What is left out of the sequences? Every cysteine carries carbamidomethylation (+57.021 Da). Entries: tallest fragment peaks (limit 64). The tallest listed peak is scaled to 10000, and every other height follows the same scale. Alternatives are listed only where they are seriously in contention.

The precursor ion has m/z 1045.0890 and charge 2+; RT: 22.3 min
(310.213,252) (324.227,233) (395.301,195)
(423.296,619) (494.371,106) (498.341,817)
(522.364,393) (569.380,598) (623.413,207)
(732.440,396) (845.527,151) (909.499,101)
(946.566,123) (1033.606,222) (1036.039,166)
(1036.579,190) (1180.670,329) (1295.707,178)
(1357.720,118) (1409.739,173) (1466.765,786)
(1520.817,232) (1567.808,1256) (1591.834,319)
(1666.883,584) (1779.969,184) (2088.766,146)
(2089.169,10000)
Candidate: VPIIVTGNDFSTLYAPLIR
Confidence: near certain
Lower-ranked matches: n/a
Modifications: none
Calculated monoisotopic mass: 2088.1619 Da
Bonds covered: 13 of 18
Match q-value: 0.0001
Observed mass: 2088.163 Da
Residues the ladder does not order: V1-I3, P16-R19
Matched peaks: 310.213 is b3, 324.227 is internal PII, 395.301 is a4, 423.296 is b4, 494.371 is a5, 498.341 is y4, 522.364 is b5, 569.380 is y5, 623.413 is b6, 732.440 is y6, 845.527 is y7, 909.499 is b9, 946.566 is y8, 1033.606 is y9, 1036.579 is parent-NH3(2+), 1180.670 is y10, 1295.707 is y11, 1357.720 is b13, 1409.739 is y12, 1466.765 is y13, 1520.817 is b14, 1567.808 is y14, 1591.834 is b15, 1666.883 is y15, 1779.969 is y16, 2089.169 is parent

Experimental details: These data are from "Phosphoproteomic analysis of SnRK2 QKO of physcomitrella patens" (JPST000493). The peptides come from proteins digested with trypsin. Which instrument? TripleTOF 5600.